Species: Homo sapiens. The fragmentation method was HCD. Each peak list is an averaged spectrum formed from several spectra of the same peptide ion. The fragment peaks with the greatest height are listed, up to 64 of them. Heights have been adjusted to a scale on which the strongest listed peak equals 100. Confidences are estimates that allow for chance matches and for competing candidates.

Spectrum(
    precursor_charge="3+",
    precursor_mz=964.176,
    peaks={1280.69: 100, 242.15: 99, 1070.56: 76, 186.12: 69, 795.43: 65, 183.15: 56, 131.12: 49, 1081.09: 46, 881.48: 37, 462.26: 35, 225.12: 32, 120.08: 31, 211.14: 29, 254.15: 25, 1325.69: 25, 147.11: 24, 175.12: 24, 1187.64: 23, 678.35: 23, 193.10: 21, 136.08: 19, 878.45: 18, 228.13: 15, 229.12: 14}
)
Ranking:
  LQQM[Oxidation]NVGTRPINLEPIFQGYIDSLK (prob. 90%)
PTMs: oxidation on M4 | Chemical formula: C129H208N34O39S | Theoretical neutral mass: 2889.5059 Da | Share of listed intensity explained: 70% | Taxon: Homo sapiens
What each peak is:
* 120.08 = immonium F
* 136.08 = immonium Y
* 147.11 = y1
* 183.15 = int. PI-CO
* 211.14 = int. PI
* 225.12 = b2-NH3
* 228.13 = int. IN
* 229.12 = int. ID
* 242.15 = b2
* 462.26 = y4
* 795.43 = y7
* 1070.56 = y9
* 1081.09 = y19(2+)
* 1187.64 = y21(2+)
* 1280.69 = y11